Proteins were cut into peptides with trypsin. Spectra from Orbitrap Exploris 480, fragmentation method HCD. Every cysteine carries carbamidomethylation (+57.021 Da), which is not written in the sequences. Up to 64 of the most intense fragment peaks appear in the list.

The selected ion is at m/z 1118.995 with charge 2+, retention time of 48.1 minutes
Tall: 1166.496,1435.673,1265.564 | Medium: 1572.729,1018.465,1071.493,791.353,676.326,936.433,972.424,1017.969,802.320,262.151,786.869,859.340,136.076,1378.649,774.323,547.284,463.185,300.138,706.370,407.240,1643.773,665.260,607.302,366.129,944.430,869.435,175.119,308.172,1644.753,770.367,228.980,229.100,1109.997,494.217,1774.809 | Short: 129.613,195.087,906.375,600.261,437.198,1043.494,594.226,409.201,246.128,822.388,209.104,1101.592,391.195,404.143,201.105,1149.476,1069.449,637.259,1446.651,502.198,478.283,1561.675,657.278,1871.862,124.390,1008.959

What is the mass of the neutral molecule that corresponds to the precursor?
2235.975 Da, where the mass equals 2 times (m/z − 1.00728).

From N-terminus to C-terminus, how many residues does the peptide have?
Its length is 20 residues.

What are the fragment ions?
| m/z | ion |
|---|---|
| 175.119 | y1 |
| 262.151 | y2 |
| 391.195 | y3 |
| 547.284 | y5 |
| 676.326 | y6 |
| 791.353 | y7 |
| 906.375 | y8 |
| 1069.449 | y9 |
| 1166.496 | y10 |
| 1265.564 | y11 |
| 972.424 | b9 |
| 1071.493 | b10 |
| 1561.675 | b14 |
| 774.323 | y7-17 |
| 1149.476 | y10-17 |
| 944.430 | a9 |
| 1043.494 | a10 |
| 1109.997 | precursor-18^2 |
| 195.087 | internal-HG |
| 201.105 | internal-PM-28 |
| 209.104 | internal-AH |
| 229.100 | internal-PM |
| 300.138 | internal-PMA |
| 437.198 | internal-PMAH |
| 494.217 | internal-PMAHG |
| 136.076 | imm Y |

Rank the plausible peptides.
SEYPMAHGVVPYDDEGVESR 99%

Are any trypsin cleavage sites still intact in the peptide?
No, none.

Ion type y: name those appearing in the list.
y1, y2, y3, y5, y6, y7, y8, y9, y10 and y11.